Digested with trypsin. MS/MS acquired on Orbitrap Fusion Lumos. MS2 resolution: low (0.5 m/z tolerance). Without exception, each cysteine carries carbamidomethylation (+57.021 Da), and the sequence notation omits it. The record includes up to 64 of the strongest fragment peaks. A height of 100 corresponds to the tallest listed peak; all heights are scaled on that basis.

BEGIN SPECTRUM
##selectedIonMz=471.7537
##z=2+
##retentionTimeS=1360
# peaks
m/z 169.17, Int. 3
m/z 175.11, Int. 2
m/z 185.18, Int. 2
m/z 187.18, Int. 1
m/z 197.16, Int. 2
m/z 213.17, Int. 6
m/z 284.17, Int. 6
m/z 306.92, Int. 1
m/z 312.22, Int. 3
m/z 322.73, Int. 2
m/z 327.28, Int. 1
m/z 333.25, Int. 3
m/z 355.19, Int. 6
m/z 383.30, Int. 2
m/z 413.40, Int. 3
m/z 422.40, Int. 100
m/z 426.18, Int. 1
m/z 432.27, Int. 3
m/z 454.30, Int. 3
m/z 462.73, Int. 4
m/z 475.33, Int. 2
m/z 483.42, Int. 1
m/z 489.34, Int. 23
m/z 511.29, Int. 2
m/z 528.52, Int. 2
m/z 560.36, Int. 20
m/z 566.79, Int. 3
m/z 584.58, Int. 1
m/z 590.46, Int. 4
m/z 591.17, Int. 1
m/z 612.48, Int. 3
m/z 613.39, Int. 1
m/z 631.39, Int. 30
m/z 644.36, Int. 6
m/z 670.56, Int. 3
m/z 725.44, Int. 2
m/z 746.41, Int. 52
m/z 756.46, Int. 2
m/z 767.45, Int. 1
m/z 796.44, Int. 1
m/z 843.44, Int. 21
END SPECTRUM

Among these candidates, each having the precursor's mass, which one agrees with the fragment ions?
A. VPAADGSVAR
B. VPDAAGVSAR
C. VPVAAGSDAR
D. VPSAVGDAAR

B

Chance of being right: 0.99
Fragment ions: y9^2 (422.40) | y8 (746.41) | y7 (631.39) | y5 (489.34) | y9 (843.44) | y6 (560.36) | a4 (355.19) | a3 (284.17) | a2 (169.17) | y3 (333.25) | y4 (432.27) | b3 (312.22) | b5 (454.30) | b4 (383.30) | b6 (511.29) | b2 (197.16)